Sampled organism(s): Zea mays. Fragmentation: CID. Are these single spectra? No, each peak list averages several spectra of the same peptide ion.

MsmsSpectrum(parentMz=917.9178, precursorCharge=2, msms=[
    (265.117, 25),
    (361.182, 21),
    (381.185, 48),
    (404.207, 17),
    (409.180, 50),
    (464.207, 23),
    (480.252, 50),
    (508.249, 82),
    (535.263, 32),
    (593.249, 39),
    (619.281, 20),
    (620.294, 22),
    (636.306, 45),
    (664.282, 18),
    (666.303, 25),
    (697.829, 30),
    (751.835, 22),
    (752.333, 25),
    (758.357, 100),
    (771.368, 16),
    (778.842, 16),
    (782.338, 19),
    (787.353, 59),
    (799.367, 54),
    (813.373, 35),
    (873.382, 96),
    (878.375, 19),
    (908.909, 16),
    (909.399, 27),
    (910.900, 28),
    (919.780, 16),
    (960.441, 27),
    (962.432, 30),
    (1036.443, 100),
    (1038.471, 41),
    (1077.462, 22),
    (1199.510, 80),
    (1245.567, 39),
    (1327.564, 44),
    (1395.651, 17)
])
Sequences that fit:
1) GFGFVQYYDPADAADAK	confident
Intensity explained: 67%
Cleavages seen: 8 of 16
Order not fixed by the main ion series: G1-G3, P10-A13, A14-K17
Assigned peaks:
1036.443: y10
758.357: y8
873.382: y9
508.249: b5
1199.510: y11
787.353: y14^2+
799.367: b7
480.252: a5
409.180: b4
381.185: a4
636.306: b6
1327.564: y12
962.432: b8
909.399: p-NH3^2+
1077.462: b9
619.281: b6-NH3
782.338: b7-NH3
664.282: y12^2+
404.207: y4
778.842: y14-NH3^2+
908.909: p-H2O^2+
771.368: a7